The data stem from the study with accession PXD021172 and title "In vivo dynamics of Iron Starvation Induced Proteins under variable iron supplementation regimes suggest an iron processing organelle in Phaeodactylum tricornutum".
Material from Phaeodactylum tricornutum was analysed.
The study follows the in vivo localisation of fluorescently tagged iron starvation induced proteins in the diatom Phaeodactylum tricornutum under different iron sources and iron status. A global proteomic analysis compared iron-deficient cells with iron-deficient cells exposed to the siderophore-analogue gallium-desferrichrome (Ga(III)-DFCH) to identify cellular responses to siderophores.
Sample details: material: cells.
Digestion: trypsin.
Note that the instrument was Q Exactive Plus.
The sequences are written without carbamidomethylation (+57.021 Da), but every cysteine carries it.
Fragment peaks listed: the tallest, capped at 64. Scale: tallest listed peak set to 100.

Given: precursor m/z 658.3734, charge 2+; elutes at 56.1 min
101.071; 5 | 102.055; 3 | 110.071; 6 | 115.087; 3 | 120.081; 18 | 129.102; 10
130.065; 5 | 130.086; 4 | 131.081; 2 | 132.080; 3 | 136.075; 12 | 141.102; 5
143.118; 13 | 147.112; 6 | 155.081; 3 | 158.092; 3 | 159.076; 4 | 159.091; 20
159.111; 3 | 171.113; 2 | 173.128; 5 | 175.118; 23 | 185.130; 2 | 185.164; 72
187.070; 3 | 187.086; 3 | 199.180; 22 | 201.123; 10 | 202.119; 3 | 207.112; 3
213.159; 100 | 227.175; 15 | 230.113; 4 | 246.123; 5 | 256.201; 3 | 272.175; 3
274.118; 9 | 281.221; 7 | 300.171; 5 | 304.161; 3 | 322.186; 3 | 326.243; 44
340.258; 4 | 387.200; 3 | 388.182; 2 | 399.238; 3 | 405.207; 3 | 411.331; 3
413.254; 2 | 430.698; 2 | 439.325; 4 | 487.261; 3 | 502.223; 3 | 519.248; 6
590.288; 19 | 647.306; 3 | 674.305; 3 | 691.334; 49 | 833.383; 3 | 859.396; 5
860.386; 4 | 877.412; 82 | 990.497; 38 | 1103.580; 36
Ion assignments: 175.118 is y1, 304.161 is y2, 405.207 is y3, 519.248 is y4, 590.288 is y5, 691.334 is y6, 877.412 is y7, 990.497 is y8, 1103.580 is y9, 213.159 is b2, 326.243 is b3, 439.325 is b4, 158.092 is y1-NH3, 387.200 is y3-H2O, 388.182 is y3-NH3, 502.223 is y4-NH3, 674.305 is y6-NH3, 859.396 is y7-H2O, 860.386 is y7-NH3, 430.698 is y7-NH3++, 185.164 is a2, 411.331 is a4, 199.180 is internal-IL-CO, 227.175 is internal-IL, 272.175 is internal-LW-CO, 300.171 is internal-LW, 340.258 is internal-ILL, 413.254 is internal-LLW, 102.055 is immonium E, 159.091 is immonium W
Ranked matches:
* VILLWTANTER (confidence 99%)
Molecular formula: C60H98N16O17; Monoisotopic mass: 1314.7296 Da; Mass error: +2.0 ppm; Backbone bonds with an ion: 9 of 10; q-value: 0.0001; Protein: inositol-3-phosphate synthase (PHATRDRAFT_45120, B7FWI9); Taxon: Phaeodactylum tricornutum; Neutral mass: 1314.732 Da; Order taken from the database: V1-I2